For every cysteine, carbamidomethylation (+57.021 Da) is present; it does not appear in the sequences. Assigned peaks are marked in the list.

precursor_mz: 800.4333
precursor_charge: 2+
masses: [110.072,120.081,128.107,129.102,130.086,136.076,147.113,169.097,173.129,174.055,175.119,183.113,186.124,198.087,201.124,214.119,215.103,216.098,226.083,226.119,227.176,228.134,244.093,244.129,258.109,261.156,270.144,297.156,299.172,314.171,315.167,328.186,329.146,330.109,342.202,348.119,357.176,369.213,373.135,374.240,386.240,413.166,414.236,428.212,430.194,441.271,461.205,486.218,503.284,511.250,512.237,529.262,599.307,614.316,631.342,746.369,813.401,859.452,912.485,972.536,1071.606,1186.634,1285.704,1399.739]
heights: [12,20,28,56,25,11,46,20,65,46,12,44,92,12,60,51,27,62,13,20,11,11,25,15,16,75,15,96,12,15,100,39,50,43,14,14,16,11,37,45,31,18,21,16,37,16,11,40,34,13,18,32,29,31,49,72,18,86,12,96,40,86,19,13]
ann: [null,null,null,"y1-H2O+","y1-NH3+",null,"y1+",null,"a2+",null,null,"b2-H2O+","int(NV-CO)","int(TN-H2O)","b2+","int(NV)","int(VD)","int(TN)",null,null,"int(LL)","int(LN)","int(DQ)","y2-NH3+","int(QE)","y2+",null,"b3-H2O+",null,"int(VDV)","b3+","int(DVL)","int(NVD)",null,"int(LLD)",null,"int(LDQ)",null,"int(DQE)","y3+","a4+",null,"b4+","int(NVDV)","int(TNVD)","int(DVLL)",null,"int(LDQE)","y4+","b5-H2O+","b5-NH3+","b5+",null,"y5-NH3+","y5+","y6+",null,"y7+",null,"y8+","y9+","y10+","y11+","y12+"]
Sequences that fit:
1) VTNVDVLLDQELNK [0.99]
Modified residues: none; Elemental formula: C69H118N18O25; Explained intensity: 84%; Bond coverage: 12 of 13; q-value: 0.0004; Measured neutral mass: 1598.852 Da; Residues whose order the peaks leave open: V1-T2

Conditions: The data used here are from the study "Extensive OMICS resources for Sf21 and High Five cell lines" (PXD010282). The study covers Spodoptera frugiperda and Trichoplusia ni. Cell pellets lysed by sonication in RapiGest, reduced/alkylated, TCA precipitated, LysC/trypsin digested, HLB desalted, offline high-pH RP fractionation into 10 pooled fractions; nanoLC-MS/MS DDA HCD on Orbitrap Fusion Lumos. Sample conditions: strain: Sf21; material: cells; extract: tryptic peptides, high pH reversed-phase prefractionated; method: MaxQuant Andromeda peak list, HCD FTMS. Proteolysis: trypsin. Peaks come from MaxQuant's processed lists, in which most multiply charged fragments are given as 1+.